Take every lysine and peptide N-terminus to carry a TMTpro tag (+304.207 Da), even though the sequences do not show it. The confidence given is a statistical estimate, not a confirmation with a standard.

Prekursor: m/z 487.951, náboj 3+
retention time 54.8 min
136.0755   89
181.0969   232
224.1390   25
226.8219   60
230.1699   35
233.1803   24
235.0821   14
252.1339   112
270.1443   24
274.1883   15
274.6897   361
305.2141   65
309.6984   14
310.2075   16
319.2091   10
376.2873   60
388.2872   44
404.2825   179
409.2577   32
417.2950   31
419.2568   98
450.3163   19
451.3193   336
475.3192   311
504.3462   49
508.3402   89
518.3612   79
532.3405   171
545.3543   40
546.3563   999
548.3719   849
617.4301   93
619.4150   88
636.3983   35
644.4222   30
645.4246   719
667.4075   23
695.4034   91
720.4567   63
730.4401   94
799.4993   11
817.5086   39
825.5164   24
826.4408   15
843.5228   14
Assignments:
y1 +K: 451.3193
y2 +G: 508.3402
y3 +Q: 636.3983
b1 +N: 419.2568
b2 +L: 532.3405
b3 +Y: 695.4034
b4 +M: 826.4408
a2: 504.3462
a3: 667.4075
immonium Y: 136.0755
whole tag: 305.2141
Assignment: NLYMQGK
Confidence in the match: secure, 98%
PTMs: only the fixed ones | Chemical formula: C53[13C]14H110N12[15N]4O17S | Explained intensity: 18% | Bonds covered: 6 of 6 | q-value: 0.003 | Protein match: FHA domain-containing protein (Bd0474, Q6MQJ2) | Position in protein: 382-388 | Protein's organism: Bdellovibrio bacteriovorus | Order taken from the database: none
Likely co-fragmented peptide: VAAVPTAPK, 3+, precursor 487.98. Ions: b2 475.3192, b3 546.3563, y2 548.3719, b4 645.4246, y4 720.4567, y5 817.5086, b6 843.5228

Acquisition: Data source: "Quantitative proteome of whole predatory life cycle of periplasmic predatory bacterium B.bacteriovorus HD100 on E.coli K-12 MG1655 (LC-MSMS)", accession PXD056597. The biological material was derived from Bdellovibrio bacteriovorus HD100. Protease for the digest: trypsin. Mass spectrometer: Orbitrap Fusion Lumos.